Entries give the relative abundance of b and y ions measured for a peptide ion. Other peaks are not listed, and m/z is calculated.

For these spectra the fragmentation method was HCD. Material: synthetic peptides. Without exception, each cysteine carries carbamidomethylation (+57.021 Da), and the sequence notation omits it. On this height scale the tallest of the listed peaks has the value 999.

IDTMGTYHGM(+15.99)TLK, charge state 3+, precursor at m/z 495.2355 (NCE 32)
(147.113 999) (y1)
(229.118 590) (b2)
(260.197 72) (y2)
(351.684 81) (y6^2)
(361.245 17) (y3)
(433.215 179) (y7^2)
(461.206 35) (b4)
(483.739 44) (y8^2)
(508.280 17) (y4)
(512.250 272) (y9^2)
(518.228 26) (b5)
(565.301 158) (y5)
(577.770 23) (y10^2)
(628.294 283) (y11^2)
(669.297 19) (b12^2)
(685.808 218) (y12^2)
(702.360 228) (y6)
(865.424 100) (y7)
(966.471 31) (y8)
(1023.493 184) (y9)

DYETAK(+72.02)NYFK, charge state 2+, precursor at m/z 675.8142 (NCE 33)
(147.113 999) (y1)
(279.098 370) (b2)
(294.181 129) (y2)
(386.205 76) (y5^2)
(457.245 172) (y3)
(571.287 263) (y4)
(771.404 272) (y5)
(842.441 334) (y6)
(943.488 514) (y7)
(1072.531 335) (y8)

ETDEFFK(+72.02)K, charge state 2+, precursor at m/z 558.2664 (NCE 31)
(147.113 592) (y1)
(231.098 153) (b2)
(321.186 37) (y4^2)
(346.124 105) (b3)
(347.229 999) (y2)
(475.167 38) (b4)
(493.745 14) (y7^2)
(494.297 998) (y3)
(641.366 863) (y4)
(769.304 1) (b6)
(770.408 205) (y5)
(885.435 452) (y6)
(969.420 2) (b7)
(986.483 96) (y7)

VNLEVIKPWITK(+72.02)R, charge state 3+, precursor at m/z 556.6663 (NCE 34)
(175.119 61) (y1)
(214.119 263) (b2)
(327.203 25) (b3)
(375.235 12) (y2)
(436.753 111) (y6^2)
(456.245 43) (b4)
(476.283 71) (y3)
(500.801 135) (y7^2)
(589.367 82) (y4)
(606.877 45) (y9^2)
(671.398 86) (y10^2)
(727.940 63) (y11^2)
(775.446 80) (y5)
(784.962 41) (y12^2)
(872.499 999) (y6)
(1000.594 171) (y7)
(1113.678 74) (y8)
(1212.746 36) (y9)
(1341.789 14) (y10)

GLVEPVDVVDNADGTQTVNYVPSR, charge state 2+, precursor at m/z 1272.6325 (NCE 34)
(171.113 179) (b2)
(175.119 232) (y1)
(270.181 224) (b3)
(359.204 999) (y3)
(458.272 264) (y4)
(621.336 207) (y5)
(735.378 296) (y6)
(935.495 190) (y8)
(1221.622 553) (y11)
(1336.649 142) (y12)
(1521.729 319) (y14)
(1636.756 269) (y15)
(1735.825 209) (y16)

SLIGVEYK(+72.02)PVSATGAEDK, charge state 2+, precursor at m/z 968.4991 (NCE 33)
(147.113 31) (y1)
(201.123 208) (b2)
(262.140 54) (y2)
(314.207 59) (b3)
(371.229 165) (b4)
(391.182 22) (y3)
(462.219 32) (y4)
(470.297 51) (b5)
(519.241 131) (y5)
(587.801 10) (y11^2)
(599.340 38) (b6)
(620.289 164) (y6)
(691.326 93) (y7)
(762.403 32) (b7)
(778.358 268) (y8)
(877.426 30) (y9)
(895.446 5) (b17^2)
(962.519 11) (b8)
(974.479 999) (y10)
(1174.595 200) (y11)
(1337.658 152) (y12)
(1466.701 143) (y13)
(1565.769 22) (y14)
(1622.791 60) (y15)
(1735.875 5) (y16)

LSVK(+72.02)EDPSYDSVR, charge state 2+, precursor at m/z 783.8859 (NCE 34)
(175.119 113) (y1)
(201.123 84) (b2)
(274.187 11) (y2)
(300.192 94) (b3)
(361.219 113) (y3)
(412.201 8) (y7^2)
(476.246 31) (y4)
(500.308 19) (b4)
(634.294 31) (y10^2)
(639.310 13) (y5)
(683.828 12) (y11^2)
(726.342 27) (y6)
(744.377 9) (b6)
(823.394 999) (y7)
(938.421 216) (y8)
(1067.464 292) (y9)
(1267.580 204) (y10)
(1366.649 45) (y11)
(1453.681 21) (y12)

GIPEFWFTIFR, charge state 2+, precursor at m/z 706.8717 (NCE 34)
(171.113 36) (b2)
(175.119 192) (y1)
(268.166 20) (b3)
(322.187 84) (y2)
(435.271 61) (y3)
(536.319 235) (y4)
(621.819 70) (y9^2)
(683.388 550) (y5)
(869.467 667) (y6)
(1016.535 999) (y7)
(1145.578 505) (y8)
(1242.631 381) (y9)

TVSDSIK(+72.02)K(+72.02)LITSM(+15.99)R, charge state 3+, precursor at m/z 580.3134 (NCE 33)
(175.119 259) (y1)
(201.123 466) (b2)
(205.097 13) (y3^2)
(255.621 21) (y4^2)
(288.155 56) (b3)
(312.163 25) (y5^2)
(322.154 44) (y2)
(402.211 28) (b7^2)
(403.182 98) (b4)
(409.186 256) (y3)
(468.763 28) (y7^2)
(490.214 83) (b5)
(502.269 22) (b8^2)
(510.234 999) (y4)
(568.821 95) (y8^2)
(603.298 201) (b6)
(623.318 714) (y5)
(736.402 489) (y6)
(803.415 254) (b7)
(936.518 291) (y7)
(1003.531 58) (b8)
(1116.615 19) (b9)
(1136.634 116) (y8)

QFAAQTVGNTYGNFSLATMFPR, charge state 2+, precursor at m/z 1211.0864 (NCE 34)
(175.119 447) (y1)
(272.172 394) (y2)
(276.134 409) (b2)
(347.171 500) (b3)
(418.208 234) (b4)
(419.240 360) (y3)
(550.281 242) (y4)
(651.328 293) (y5)
(722.365 205) (y6)
(835.449 173) (y7)
(922.482 255) (y8)
(1069.550 136) (y9)
(1240.614 512) (y11)
(1403.678 368) (y12)
(1504.725 308) (y13)
(1618.768 218) (y14)
(1675.790 999) (y15)
(1774.858 175) (y16)
(1875.906 157) (y17)

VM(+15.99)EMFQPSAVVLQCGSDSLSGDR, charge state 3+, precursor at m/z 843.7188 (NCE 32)
(175.119 635) (y1)
(247.111 270) (b2)
(290.146 24) (y2)
(347.167 227) (y3)
(376.154 200) (b3)
(434.199 280) (y4)
(447.202 80) (y9^2)
(507.194 245) (b4)
(547.283 163) (y5)
(634.315 487) (y6)
(654.263 210) (b5)
(749.342 173) (y7)
(782.321 701) (b6)
(825.891 34) (y16^2)
(836.374 278) (y8)
(879.374 14) (b7)
(893.396 999) (y9)
(1037.443 329) (b9)
(1136.511 241) (b10)
(1235.580 38) (b11)

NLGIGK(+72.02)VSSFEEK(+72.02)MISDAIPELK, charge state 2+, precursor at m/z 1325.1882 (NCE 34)
(147.113 51) (y1)
(228.134 390) (b2)
(260.197 295) (y2)
(285.156 348) (b3)
(389.239 48) (y3)
(398.240 64) (b4)
(455.261 21) (b5)
(486.292 999) (y4)
(599.376 75) (y5)
(655.377 55) (b6)
(670.413 62) (y6)
(754.446 39) (b7)
(785.440 42) (y7)
(872.472 124) (y8)
(985.556 58) (y9)
(1116.597 36) (y10)
(1316.713 41) (y11)
(1895.931 51) (y16)